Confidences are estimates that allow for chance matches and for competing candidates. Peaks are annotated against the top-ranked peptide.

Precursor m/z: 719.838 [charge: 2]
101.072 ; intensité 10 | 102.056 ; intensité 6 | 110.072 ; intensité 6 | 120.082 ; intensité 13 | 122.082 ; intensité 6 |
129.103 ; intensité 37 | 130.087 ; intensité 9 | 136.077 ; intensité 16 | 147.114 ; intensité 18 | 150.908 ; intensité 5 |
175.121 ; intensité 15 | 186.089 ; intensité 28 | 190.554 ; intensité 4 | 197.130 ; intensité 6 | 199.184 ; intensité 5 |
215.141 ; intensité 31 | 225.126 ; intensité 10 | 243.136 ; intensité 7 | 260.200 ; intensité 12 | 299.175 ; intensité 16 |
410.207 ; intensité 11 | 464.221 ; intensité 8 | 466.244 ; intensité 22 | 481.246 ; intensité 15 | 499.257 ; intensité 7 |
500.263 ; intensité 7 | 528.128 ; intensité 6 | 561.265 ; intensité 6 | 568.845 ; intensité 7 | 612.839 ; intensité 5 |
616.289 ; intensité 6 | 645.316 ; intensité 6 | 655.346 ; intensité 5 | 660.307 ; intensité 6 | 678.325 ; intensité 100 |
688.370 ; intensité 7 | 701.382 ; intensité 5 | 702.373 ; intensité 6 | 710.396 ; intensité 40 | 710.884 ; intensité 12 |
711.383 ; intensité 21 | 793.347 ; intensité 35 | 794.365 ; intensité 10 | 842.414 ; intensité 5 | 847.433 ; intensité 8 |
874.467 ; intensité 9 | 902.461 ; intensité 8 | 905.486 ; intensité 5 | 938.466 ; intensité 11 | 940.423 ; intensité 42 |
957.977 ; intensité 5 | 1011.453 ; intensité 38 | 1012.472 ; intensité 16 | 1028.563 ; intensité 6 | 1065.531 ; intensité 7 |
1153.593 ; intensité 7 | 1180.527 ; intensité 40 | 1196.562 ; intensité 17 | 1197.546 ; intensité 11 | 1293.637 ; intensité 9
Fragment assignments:
101.072	Imm-Q
102.056	a_1
120.082	Imm-F
136.077	Imm-Y
175.121	y_1
186.089	internal GQ
215.141	a_2
225.126	b_2-18
243.136	b_2
299.175	internal LGQ
410.207	b_4-18
466.244	y_3
481.246	b_5-18
499.257	b_5
561.265	y_9-18^2
660.307	y_5-18
678.325	y_5
793.347	y_6
940.423	y_7
1011.453	y_8
1196.562	y_10
ID: ELGQAFDPDYQR (99%)
Modifications: none | Organism: Acididesulfobacillus acetoxydans | Precursor neutral mass: 1437.661 Da

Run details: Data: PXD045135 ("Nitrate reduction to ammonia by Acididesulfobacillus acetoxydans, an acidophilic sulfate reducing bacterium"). Sample: Acididesulfobacillus acetoxydans. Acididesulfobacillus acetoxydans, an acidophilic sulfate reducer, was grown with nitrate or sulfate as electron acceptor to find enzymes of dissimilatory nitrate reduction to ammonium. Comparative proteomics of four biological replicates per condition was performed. Proteins were cut into peptides with trypsin. For these measurements the instrument was Orbitrap Exploris 480 and fragmentation was done by HCD.